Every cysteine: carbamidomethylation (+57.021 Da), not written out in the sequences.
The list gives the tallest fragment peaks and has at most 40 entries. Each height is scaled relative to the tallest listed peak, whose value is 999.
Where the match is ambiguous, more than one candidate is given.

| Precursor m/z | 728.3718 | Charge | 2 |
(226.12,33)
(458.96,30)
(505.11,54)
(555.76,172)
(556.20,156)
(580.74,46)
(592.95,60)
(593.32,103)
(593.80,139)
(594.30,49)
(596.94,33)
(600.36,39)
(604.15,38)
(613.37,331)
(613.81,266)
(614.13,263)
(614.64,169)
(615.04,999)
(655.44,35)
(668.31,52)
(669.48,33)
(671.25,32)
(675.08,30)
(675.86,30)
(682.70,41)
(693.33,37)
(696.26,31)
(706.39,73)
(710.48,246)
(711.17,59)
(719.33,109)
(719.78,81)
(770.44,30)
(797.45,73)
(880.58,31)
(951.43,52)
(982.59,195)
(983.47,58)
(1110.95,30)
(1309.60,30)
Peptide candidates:
* TEDKGKEYGSTIK, almost certain, 99%
Modified residues: none
Elemental formula: C62H102N16O24
Mass error: +2.6 ppm
Matched intensity: 25%
Backbone bonds with an ion: 7 of 12
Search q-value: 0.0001
Measured neutral mass: 1454.729 Da
Fragment matches:
(226.12,33) [?]
(458.96,30) [?]
(505.11,54) [?]
(555.76,172) [y10^2]
(556.20,156) [?]
(580.74,46) [?]
(592.95,60) [?]
(593.32,103) [?]
(593.80,139) [?]
(594.30,49) [?]
(596.94,33) [?]
(600.36,39) [?]
(604.15,38) [?]
(613.37,331) [y11^2]
(613.81,266) [?]
(614.13,263) [?]
(614.64,169) [?]
(615.04,999) [?]
(655.44,35) [?]
(668.31,52) [y6]
(669.48,33) [?]
(671.25,32) [?]
(675.08,30) [?]
(675.86,30) [?]
(682.70,41) [?]
(693.33,37) [?]
(696.26,31) [?]
(706.39,73) [?]
(710.48,246) [?]
(711.17,59) [?]
(719.33,109) [parent-18^2]
(719.78,81) [?]
(770.44,30) [b7-18]
(797.45,73) [y7]
(880.58,31) [?]
(951.43,52) [b8]
(982.59,195) [y9]
(983.47,58) [y9 isotope]
(1110.95,30) [?]
(1309.60,30) [b12]

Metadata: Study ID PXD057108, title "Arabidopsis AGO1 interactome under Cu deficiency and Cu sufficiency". Material from Arabidopsis thaliana was analysed. The sample: strain: Col-0; material: seedlings; time: 12 days growth; extract: Strep-Tactin affinity purification of TST-AGO1 complexes. Cleaved with trypsin. Precursors were fragmented using CID; instrument: Orbitrap Fusion. Expect fragment mass errors of up to 0.5 m/z.